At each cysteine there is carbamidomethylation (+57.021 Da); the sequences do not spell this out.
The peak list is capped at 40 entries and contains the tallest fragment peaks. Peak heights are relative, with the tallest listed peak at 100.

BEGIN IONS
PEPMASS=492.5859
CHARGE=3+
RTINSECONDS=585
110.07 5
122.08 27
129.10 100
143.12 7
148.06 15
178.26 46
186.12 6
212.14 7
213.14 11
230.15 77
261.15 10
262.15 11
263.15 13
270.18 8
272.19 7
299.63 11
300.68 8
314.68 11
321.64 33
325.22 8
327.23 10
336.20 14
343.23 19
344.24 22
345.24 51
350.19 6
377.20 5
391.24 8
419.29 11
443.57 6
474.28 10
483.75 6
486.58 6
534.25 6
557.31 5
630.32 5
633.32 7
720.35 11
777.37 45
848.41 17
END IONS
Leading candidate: GGKGKEAAGSVRTEE
Estimated probability: 99%
Modified residues: none
Chemical formula: C59H102N20O24
Error: -1.2 ppm
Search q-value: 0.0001
Protein match: G patch domain-containing protein 4 (GPATCH4, Q5T3I0)
Position in protein: 309-323
Measured neutral mass: 1474.736 Da
Order not shown by the fragments: G1-E6, R12-E14
Fragment ions:
* 148.06 = y1
* 314.68 = b7^2
* 350.19 = b8^2
* 486.58 = precursor-H2O^3
* 534.25 = y4
* 557.31 = b6
* 633.32 = y5
* 720.35 = y6
* 777.37 = y7
* 848.41 = y8

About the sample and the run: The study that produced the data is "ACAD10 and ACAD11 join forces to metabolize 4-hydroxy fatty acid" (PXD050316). The sample derives from Homo sapiens. Conditions of this sample: material: cell lysate affinity pull-down; extract: anti-HA pull-down. Proteins were digested with Glu-C. Fragmentation was carried out by HCD, with Orbitrap Fusion Lumos as the instrument.